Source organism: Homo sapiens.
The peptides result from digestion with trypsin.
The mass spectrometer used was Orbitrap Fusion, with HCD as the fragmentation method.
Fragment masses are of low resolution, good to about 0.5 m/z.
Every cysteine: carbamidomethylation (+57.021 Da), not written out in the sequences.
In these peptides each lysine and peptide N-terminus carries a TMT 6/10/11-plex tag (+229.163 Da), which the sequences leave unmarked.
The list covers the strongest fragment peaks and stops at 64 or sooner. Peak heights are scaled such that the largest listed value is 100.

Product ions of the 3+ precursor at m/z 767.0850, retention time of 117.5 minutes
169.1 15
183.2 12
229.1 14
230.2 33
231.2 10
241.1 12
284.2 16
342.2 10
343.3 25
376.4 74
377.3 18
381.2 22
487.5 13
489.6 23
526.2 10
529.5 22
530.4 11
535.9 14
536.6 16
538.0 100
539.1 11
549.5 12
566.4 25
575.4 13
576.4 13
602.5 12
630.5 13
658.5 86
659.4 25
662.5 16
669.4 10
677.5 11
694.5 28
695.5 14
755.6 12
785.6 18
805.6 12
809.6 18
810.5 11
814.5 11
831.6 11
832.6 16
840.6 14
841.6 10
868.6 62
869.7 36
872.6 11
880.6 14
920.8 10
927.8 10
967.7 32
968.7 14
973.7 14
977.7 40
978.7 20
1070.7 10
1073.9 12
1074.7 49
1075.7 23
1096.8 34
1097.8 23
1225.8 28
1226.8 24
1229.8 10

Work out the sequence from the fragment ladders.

From precursor m/z 767.0850 and charge 3+, the neutral mass comes to 2298.233 Da.

Reading from the C-terminal end, the y series starts at water plus a proton (19.018):
y1 376.4: +357.4 = K(+229.16)
y? 566.4: +190.0 = a stretch that the mass alone does not identify
y? 694.5: +128.1 = Q
y? 809.6: +115.1 = D
y? 880.6: +71.0 = A
y? 977.7: +97.1 = P
y? 1074.7: +97.0 = P
What remains between the final y ion and the whole peptide (MH+)? 1224.5 = a stretch that the mass alone does not identify

Start at 1.007 (a proton) and follow the b series from the N-terminus:
b1 343.3: +342.3 = L/I with the terminal +229.16
b3 658.5: +315.2 = a gap, perhaps E + W
b4 755.6: +97.1 = P
b5 868.6: +113.0 = L/I
b6 967.7: +99.1 = V
b7 1096.8: +129.1 = E
b8 1225.8: +129.0 = E

These steps get as far as L<gap 315.2>PLVEEPPADQ<gap 190.0>K, leaving the gaps open. Leu and Ile weigh the same, so both are written L.

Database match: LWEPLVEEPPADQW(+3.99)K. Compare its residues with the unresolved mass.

The gap of 315.2 is WE, calculated 315.122.
The gap of 190.0 is W(+3.99), calculated 190.074.
Peptide mass: 2298.230 Da (calculated).

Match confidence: highly likely
Fragment assignments: [(343.3, "b1"), (376.4, "y1"), (377.3, "y1 13C"), (489.6, "y6^2"), (538.0, "y7^2"), (566.4, "y2"), (602.5, "y8^2"), (630.5, "a3"), (658.5, "b3"), (659.4, "b3 13C"), (677.5, "y3-NH3"), (694.5, "y3"), (695.5, "y3 13C"), (755.6, "b4"), (809.6, "y4"), (810.5, "y4 13C"), (868.6, "b5"), (869.7, "b5 13C"), (880.6, "y5"), (967.7, "b6"), (968.7, "b6 13C"), (977.7, "y6"), (978.7, "y6 13C"), (1074.7, "y7"), (1075.7, "y7 13C"), (1096.8, "b7"), (1097.8, "b7 13C"), (1225.8, "b8"), (1226.8, "b8 13C")]